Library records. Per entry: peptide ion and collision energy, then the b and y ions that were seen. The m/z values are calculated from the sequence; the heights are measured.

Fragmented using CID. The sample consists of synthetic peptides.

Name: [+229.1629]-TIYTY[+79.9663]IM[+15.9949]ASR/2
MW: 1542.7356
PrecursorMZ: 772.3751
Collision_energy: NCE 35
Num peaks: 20
262.15 9 y2+
331.22 54 b1+
333.19 18 y3+
418.67 2 y6++
444.30 100 b2+
469.20 2 y7++
480.22 2 y4+
550.73 1 y8++
593.31 11 y5+
607.37 37 b3+
708.41 30 b4+
836.34 13 y6+
937.38 22 y7+
951.44 17 b5+
1064.53 26 b6+
1100.45 90 y8+
1211.56 16 b7+
1213.53 31 y9+
1282.60 11 b8+
1369.63 18 b9+

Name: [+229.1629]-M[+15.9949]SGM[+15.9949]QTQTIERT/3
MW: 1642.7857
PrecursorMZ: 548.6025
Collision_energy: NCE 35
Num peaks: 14
276.17 11 y2+
377.21 3 b1+
405.21 14 y3+
424.73 8 y7++
464.24 11 b2+
488.76 38 y8++
518.29 46 y4+
521.26 100 b3+
619.34 22 y5+
668.29 8 b4+
747.40 11 y6+
796.35 5 b5+
848.45 5 y7+
897.40 3 b6+

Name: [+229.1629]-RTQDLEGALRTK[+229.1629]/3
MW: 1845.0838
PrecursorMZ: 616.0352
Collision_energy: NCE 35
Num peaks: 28
308.19 2 b3++
317.22 2 y3++
365.71 15 b4++
373.76 2 y4++
376.28 11 y1+
386.27 5 b1+
409.28 1 y5++
422.25 4 b5++
437.79 100 y6++
477.32 19 y2+
486.77 4 b6++
487.32 4 b2+
502.31 2 y7++
515.28 8 b7++
550.80 10 b8++
558.85 100 y8++
633.42 4 y3+
680.39 3 y10++
685.39 8 b10++
730.40 75 b4+
735.91 5 b11++
843.49 4 b5+
874.57 2 y6+
972.53 21 b6+
1003.61 5 y7+
1029.55 1 b7+
1100.59 2 b8+
1116.69 2 y8+

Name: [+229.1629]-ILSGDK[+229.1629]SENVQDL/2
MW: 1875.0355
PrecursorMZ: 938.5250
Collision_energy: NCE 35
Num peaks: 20
343.25 5 b1+
456.34 5 b2+
536.84 2 b6++
543.37 2 b3+
580.36 2 b7++
644.88 9 b8++
701.90 18 b9++
715.42 22 b5+
751.43 14 b10++
815.46 30 b11++
872.98 100 b12++
1072.68 2 b6+
1159.71 2 b7+
1161.63 16 y8+
1288.75 2 b8+
1333.68 2 y10+
1402.79 4 b9+
1420.71 4 y11+
1501.86 2 b10+
1533.80 5 y12+